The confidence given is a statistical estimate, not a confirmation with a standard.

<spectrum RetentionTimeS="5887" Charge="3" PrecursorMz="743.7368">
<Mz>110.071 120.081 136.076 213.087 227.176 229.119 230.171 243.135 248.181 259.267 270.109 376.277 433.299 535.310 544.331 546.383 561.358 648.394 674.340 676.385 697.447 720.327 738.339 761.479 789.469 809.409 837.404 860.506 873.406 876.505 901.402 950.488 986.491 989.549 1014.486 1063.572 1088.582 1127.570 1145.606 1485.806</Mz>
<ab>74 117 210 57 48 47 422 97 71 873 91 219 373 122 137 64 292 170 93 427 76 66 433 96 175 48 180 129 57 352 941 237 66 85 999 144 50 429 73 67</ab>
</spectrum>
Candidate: (+229.16)-MM(+15.99)TEYLLLEAIDQGK(+229.16) 0.60; alternatively (+229.16)-M(+15.99)MTEYLLLEAIDQGK(+229.16) 0.40
Protein match: D-alanyl-D-alanine carboxypeptidase DacA (dacA, P08750) | Protein's organism: Bacillus subtilis | Precursor neutral mass: 2228.189 Da
What each peak is for the first candidate:
Y immonium	136.08
internal-LL	227.18
internal-ID	229.12
tag ion	230.17
internal-LE	243.14
y1	376.28
y2	433.30
y3-NH3	544.33
y3	561.36
b4-CH4SO	674.34
y4	676.39
b4-H2O	720.33
b4	738.34
y5	789.47
b5-CH4SO	837.40
y6	860.51
a5	873.41
b5	901.40
b6-CH4SO	950.49
a6	986.49
y7	989.55
b6	1014.49
b7-CH4SO	1063.57
b7	1127.57

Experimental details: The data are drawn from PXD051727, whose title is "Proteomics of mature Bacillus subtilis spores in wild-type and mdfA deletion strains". The biological source of the sample is Bacillus subtilis PY79. Recorded for this sample: strain: PY79; material: mature spores; extract: high pH reversed-phase peptide fraction; fraction: 4. The protein sample was treated with trypsin for digestion. The experiment used Orbitrap Fusion as its mass spectrometer.